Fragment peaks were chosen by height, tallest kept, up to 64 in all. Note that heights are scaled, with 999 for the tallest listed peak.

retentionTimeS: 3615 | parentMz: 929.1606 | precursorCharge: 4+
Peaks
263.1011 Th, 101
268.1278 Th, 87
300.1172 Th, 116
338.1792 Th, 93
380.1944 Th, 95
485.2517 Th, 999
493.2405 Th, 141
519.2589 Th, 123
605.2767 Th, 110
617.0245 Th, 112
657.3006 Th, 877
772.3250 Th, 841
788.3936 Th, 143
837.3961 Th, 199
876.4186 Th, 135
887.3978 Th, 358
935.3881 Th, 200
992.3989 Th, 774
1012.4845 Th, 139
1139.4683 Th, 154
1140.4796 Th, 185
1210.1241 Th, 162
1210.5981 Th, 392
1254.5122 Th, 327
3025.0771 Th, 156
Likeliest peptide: no reliable match
Measured neutral mass: 3712.613 Da

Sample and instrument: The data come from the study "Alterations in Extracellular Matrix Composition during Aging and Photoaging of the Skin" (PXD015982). Sample from Homo sapiens. Cryo-milled skin was extracted step-wise into a cellular fraction (NaCl/CHAPS), a soluble ECM fraction (chaotrope) and an insoluble ECM fraction (CNBr digest). Each fraction was digested by FASP with trypsin and analysed by nanoLC C18 120-min gradient on an LTQ Orbitrap Velos with top-20 CID. Sample conditions: material: skin, forearm (sun-exposed); extract: insoluble ECM fraction (CNBr digest). Cleaved with trypsin. The peptides were measured on LTQ Orbitrap Velos.